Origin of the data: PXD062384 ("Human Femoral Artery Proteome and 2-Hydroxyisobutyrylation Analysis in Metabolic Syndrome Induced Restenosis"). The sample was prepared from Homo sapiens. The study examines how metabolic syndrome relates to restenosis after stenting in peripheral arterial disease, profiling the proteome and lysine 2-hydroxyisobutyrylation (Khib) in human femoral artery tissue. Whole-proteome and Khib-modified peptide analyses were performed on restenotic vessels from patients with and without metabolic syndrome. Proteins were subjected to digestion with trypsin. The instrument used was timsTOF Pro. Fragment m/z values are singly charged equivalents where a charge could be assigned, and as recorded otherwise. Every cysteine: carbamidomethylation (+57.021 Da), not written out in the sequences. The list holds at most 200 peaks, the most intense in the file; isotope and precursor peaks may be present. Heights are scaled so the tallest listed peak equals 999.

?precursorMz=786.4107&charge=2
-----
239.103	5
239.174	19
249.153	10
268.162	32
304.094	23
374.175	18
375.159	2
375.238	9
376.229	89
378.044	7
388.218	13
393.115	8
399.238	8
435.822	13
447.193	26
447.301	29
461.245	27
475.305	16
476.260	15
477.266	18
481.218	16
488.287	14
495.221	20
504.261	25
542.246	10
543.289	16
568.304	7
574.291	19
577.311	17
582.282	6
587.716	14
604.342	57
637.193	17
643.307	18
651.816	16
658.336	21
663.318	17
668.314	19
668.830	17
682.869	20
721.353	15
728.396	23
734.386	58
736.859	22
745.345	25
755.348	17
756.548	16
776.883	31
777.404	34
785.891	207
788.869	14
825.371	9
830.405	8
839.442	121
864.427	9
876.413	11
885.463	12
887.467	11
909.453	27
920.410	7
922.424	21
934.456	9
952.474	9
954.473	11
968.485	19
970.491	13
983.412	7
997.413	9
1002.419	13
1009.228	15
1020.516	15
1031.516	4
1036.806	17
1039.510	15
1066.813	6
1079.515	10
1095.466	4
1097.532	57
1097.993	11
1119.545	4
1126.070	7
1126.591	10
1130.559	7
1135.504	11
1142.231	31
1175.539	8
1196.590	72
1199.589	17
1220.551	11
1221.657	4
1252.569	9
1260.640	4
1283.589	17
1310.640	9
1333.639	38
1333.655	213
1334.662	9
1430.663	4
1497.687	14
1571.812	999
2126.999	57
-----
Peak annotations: y11 (1333.655), y7 (839.442), b3 (376.229), y10 (1196.590), b5 (604.342), y9 (1097.532), p-18^2+ (777.404), y11-18^2+ (658.336), internal HVEE (495.221), b2 (239.174), y8 (968.485), b4 (475.305), y9-18 (1079.515), y3 (375.238), y11 isotope (1334.662)
Candidates:
* [+26.0157]-LVHVEEPHTETVR	0.35